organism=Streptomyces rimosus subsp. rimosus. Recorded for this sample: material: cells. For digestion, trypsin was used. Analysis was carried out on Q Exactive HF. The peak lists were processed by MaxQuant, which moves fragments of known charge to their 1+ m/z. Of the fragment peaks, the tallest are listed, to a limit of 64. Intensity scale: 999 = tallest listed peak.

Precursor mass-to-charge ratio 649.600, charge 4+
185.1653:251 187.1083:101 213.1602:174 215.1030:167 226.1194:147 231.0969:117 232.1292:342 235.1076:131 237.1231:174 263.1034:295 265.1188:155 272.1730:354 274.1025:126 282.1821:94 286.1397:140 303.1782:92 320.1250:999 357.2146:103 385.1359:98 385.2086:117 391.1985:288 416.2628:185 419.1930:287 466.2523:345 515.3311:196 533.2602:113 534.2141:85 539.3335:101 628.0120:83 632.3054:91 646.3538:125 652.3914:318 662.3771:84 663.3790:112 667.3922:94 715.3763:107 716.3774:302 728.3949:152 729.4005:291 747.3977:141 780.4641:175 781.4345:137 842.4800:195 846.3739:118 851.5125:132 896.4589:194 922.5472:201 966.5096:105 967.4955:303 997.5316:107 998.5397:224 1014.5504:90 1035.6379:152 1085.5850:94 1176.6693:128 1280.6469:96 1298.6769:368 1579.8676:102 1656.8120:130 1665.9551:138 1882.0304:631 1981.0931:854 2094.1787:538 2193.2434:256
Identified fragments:
* 1981.0931 = y17
* 1882.0304 = y16
* 2094.1787 = y18
* 652.3914 = y6
* 2193.2434 = y19
* 515.3311 = y5
* 416.2628 = y4
* 1665.9551 = y14
* 1176.6693 = y10
* 274.1025 = b3
* 385.1359 = b4-H2O
* 303.1782 = y3
* 628.0120 = y16³⁺
Suggested sequence: GDTEVIVSEHRPVPLWQHVLAGR 99%
Theoretical neutral mass: 2594.3718 Da
Matched intensity: 28%
Cleavages seen: 11 of 22
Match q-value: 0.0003
Observed mass: 2594.371 Da
Order not shown by the fragments: G1-T3, S8-E9, H10-V13, P14-Q17, A21-R23